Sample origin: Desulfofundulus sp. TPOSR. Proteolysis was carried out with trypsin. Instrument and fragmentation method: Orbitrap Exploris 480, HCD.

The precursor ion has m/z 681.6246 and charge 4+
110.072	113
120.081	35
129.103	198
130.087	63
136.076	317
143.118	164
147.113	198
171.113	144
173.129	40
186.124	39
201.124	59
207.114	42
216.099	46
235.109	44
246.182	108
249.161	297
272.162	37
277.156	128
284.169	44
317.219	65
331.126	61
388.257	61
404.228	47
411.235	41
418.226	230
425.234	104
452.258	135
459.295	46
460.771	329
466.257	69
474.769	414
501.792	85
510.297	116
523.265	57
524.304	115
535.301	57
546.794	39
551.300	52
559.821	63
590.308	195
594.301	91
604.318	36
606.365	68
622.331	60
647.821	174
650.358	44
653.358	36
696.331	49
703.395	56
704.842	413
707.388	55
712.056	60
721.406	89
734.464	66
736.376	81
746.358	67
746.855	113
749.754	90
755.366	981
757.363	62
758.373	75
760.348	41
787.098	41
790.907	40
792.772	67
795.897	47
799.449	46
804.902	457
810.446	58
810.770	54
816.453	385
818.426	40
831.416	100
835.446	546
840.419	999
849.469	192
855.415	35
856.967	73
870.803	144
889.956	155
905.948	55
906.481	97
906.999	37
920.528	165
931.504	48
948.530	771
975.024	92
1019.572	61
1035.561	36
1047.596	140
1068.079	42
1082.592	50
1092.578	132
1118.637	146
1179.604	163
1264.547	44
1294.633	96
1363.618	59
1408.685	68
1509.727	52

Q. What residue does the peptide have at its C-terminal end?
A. K, lysine.

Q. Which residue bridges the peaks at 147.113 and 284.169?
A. The gap comes to 137.056. The residue that fits is histidine (H), residue mass 137.059.

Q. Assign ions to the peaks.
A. 147.113 is y1, 284.169 is y2, 707.388 is y12^2, 799.449 is y14^2, 856.967 is y15^2, 906.481 is y16^2, 975.024 is y17^2, 650.358 is y17^3, 712.056 is y19^3, 749.754 is y20^3, 792.772 is y21^3, 816.453 is y22^3, 870.803 is y23^3, 653.358 is y23^4, 277.156 is b2, 590.308 is b5, 129.103 is y1-H2O, 130.087 is y1-NH3, 1179.604 is b11-H2O, 249.161 is a2, 272.162 is int. LTG, 110.072 is imm. H, 120.081 is imm. F, 136.076 is imm. Y

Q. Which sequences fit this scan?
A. LYAEIGKHVDALTGLNRAEFLQHK (confidence 0.99)